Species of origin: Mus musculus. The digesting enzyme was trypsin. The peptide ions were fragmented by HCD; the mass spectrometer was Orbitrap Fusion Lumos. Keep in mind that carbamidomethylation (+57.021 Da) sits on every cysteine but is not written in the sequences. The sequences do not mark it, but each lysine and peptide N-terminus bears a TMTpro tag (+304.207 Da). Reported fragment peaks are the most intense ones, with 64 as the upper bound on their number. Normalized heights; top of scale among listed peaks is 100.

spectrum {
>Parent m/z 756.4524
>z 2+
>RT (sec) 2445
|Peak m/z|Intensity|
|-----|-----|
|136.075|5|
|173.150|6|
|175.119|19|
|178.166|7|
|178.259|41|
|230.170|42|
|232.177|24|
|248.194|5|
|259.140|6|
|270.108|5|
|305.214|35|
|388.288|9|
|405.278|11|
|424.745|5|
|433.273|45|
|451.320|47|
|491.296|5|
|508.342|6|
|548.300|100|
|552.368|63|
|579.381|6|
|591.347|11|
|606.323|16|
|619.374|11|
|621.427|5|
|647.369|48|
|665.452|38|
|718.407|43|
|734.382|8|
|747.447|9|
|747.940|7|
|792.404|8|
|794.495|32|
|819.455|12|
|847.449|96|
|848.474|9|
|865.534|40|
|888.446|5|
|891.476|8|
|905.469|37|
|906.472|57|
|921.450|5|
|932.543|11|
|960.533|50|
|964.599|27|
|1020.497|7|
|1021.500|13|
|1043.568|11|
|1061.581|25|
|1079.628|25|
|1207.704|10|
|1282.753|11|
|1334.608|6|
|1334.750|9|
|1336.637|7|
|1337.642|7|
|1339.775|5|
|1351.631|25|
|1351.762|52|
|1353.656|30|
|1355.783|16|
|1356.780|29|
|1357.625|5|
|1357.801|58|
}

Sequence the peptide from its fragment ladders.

With a charge of 2+, the precursor at m/z 756.4524 amounts to 1510.890 Da as a neutral molecule.

We read the y series from the C-terminus, starting from water plus a proton (19.018):
y1 451.320: +432.302 = K(+304.21)
y2 552.368: +101.048 = T
y3 665.452: +113.084 = L/I
y4 794.495: +129.043 = E
y5 865.534: +71.039 = A
y6 964.599: +99.065 = V
y7 1079.628: +115.029 = D
Beyond the last y ion, up to the whole peptide (MH+): 432.27 = Q with the terminal +304.21

In the b series, reading runs from the N-terminus and begins at a proton (1.007):
b1 433.273: +432.266 = Q with the terminal +304.21
b2 548.300: +115.027 = D
b3 647.369: +99.069 = V
b4 718.407: +71.038 = A
b5 847.449: +129.042 = E
b6 960.533: +113.084 = L/I
b7 1061.581: +101.048 = T
(MH+ - H2O) less the final b ion: 432.31 = K(+304.21)

Sequence matched: QDVAEITK (theoretical mass 1510.885 Da). Caveat: nothing in these steps tells L from I.

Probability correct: 99%
Fragment annotation: [(305.214, "cleaved tag"), (405.278, "a1"), (433.273, "b1"), (451.320, "y1"), (548.300, "b2"), (552.368, "y2"), (619.374, "a3"), (647.369, "b3"), (665.452, "y3"), (718.407, "b4"), (747.447, "p-18(2+)"), (747.940, "p-17(2+)"), (794.495, "y4"), (819.455, "a5"), (847.449, "b5"), (865.534, "y5"), (932.543, "a6"), (960.533, "b6"), (964.599, "y6"), (1043.568, "b7-18"), (1061.581, "b7"), (1079.628, "y7")]